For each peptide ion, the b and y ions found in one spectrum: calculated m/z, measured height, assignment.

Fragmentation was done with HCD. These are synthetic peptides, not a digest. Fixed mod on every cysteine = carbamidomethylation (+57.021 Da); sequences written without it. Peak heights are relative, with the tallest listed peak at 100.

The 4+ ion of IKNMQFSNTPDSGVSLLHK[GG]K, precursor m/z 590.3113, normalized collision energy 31
147.11 (5.0) <y(1)>
242.19 (7.0) <b(2)>
263.66 (3.0) <y(3)++>
320.20 (3.0) <y(4)++>
356.23 (5.0) <b(3)>
381.70 (2.0) <b(6)++>
389.25 (17.0) <y(2)>
420.26 (3.0) <y(6)++>
425.22 (2.0) <b(7)++>
432.24 (23.0) <y(11)+++>
482.24 (4.0) <b(8)++>
498.30 (4.0) <y(8)++>
526.31 (24.0) <y(3)>
532.76 (8.0) <b(9)++>
541.82 (20.0) <y(9)++>
581.29 (3.0) <b(10)++>
599.33 (15.0) <y(10)++>
615.33 (10.0) <b(5)>
639.39 (15.0) <y(4)>
647.86 (100.0) <y(11)++>
698.38 (16.0) <y(12)++>
706.35 (2.0) <y(18)+++>
752.48 (6.0) <y(5)>
762.40 (9.0) <b(6)>
798.92 (5.0) <y(14)++>
839.51 (25.0) <y(6)>
849.43 (6.0) <b(7)>
938.58 (5.0) <y(7)>
963.47 (11.0) <b(8)>
995.60 (8.0) <y(8)>
1064.52 (5.0) <b(9)>
1082.63 (7.0) <y(9)>
1197.66 (5.0) <y(10)>
1294.71 (5.0) <y(11)>

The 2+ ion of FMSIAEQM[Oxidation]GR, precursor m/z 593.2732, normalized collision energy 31
175.12 (4.9) <y(1)>
232.14 (6.2) <y(2)>
279.12 (43.2) <b(2)>
354.16 (3.7) <y(6)++>
366.15 (29.6) <b(3)>
379.18 (6.2) <y(3)>
410.70 (2.5) <y(7)++>
479.23 (1.2) <b(4)>
507.23 (19.8) <y(4)>
519.74 (1.2) <y(9)++>
636.28 (34.6) <y(5)>
707.31 (96.3) <y(6)>
820.40 (23.5) <y(7)>
907.43 (100.0) <y(8)>
1038.47 (6.2) <y(9)>

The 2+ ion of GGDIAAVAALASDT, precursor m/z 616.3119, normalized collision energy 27
115.05 (2.0) <b(2)>
120.07 (59.0) <y(1)>
230.08 (46.0) <b(3)>
235.09 (55.0) <y(2)>
322.12 (30.0) <y(3)>
343.16 (35.0) <b(4)>
393.16 (41.0) <y(4)>
485.24 (100.0) <b(6)>
506.25 (45.0) <y(5)>
577.28 (29.0) <y(6)>
584.30 (85.0) <b(7)>
648.32 (86.0) <y(7)>
655.34 (37.0) <b(8)>
726.38 (45.0) <b(9)>
747.39 (26.0) <y(8)>
818.43 (6.0) <y(9)>
839.46 (31.0) <b(10)>
889.46 (8.0) <y(10)>
910.50 (18.0) <b(11)>

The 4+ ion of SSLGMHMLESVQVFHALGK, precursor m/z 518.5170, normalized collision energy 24
147.11 (2.5) <y(1)>
159.11 (2.5) <y(3)++>
175.07 (26.2) <b(2)>
204.13 (2.5) <y(2)>
317.22 (2.5) <y(3)>
336.70 (5.0) <y(6)++>
450.26 (7.5) <y(8)++>
499.79 (2.5) <y(9)++>
525.31 (5.0) <y(5)>
532.62 (8.8) <y(14)+++>
543.31 (5.0) <y(10)++>
576.30 (6.2) <y(15)+++>
595.30 (61.2) <y(16)+++>
607.83 (6.2) <y(11)++>
633.00 (100.0) <y(17)+++>
662.01 (18.8) <y(18)+++>
664.37 (6.2) <y(12)++>
672.38 (11.2) <y(6)>
729.89 (6.2) <y(13)++>
771.45 (7.5) <y(7)>
798.42 (5.0) <y(14)++>
899.51 (6.2) <y(8)>

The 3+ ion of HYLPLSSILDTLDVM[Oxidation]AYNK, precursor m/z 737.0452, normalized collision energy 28
147.11 (10.1) <y(1)>
256.14 (3.8) <b(4)++>
261.16 (27.9) <y(2)>
301.13 (12.7) <b(2)>
312.68 (11.4) <b(5)++>
399.71 (6.3) <b(7)++>
414.21 (22.8) <b(3)>
424.22 (16.5) <y(3)>
456.25 (21.5) <b(8)++>
485.24 (3.8) <y(8)++>
495.26 (21.5) <y(4)>
511.27 (5.1) <b(4)>
512.79 (21.5) <b(9)++>
535.76 (5.1) <y(9)++>
570.31 (2.5) <b(10)++>
620.83 (24.0) <b(11)++>
624.35 (19.0) <b(5)>
642.29 (30.4) <y(5)>
649.82 (3.8) <y(11)++>
677.37 (6.3) <b(12)++>
711.38 (10.1) <b(6)>
734.89 (3.8) <b(13)++>
741.36 (27.9) <y(6)>
784.42 (3.8) <b(14)++>
793.39 (5.1) <y(14)++>
798.41 (60.7) <b(7)>
856.39 (100.0) <y(7)>
857.94 (1.3) <b(15)++>
911.50 (60.7) <b(8)>
969.47 (35.4) <y(8)>
1024.58 (16.5) <b(9)>
1070.52 (26.6) <y(9)>
1139.61 (12.7) <b(10)>
1185.55 (55.7) <y(10)>
1240.66 (8.9) <b(11)>
1298.63 (22.8) <y(11)>
1468.77 (5.1) <b(13)>

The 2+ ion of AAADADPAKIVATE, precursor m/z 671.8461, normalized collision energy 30
143.08 (48.4) <b(2)>
148.06 (46.9) <y(1)>
214.12 (23.4) <b(3)>
249.11 (100.0) <y(2)>
320.15 (14.1) <y(3)>
329.15 (42.2) <b(4)>
400.18 (20.3) <b(5)>
406.20 (6.2) <b(9)++>
414.74 (4.7) <y(8)++>
515.21 (28.1) <b(6)>
683.30 (12.5) <b(8)>
731.43 (4.7) <y(7)>
811.39 (20.3) <b(9)>
828.48 (65.6) <y(8)>
924.48 (45.3) <b(10)>
943.51 (17.2) <y(9)>
1014.55 (9.4) <y(10)>
1023.55 (43.8) <b(11)>
1094.58 (28.1) <b(12)>
1129.57 (10.9) <y(11)>
1195.63 (4.7) <b(13)>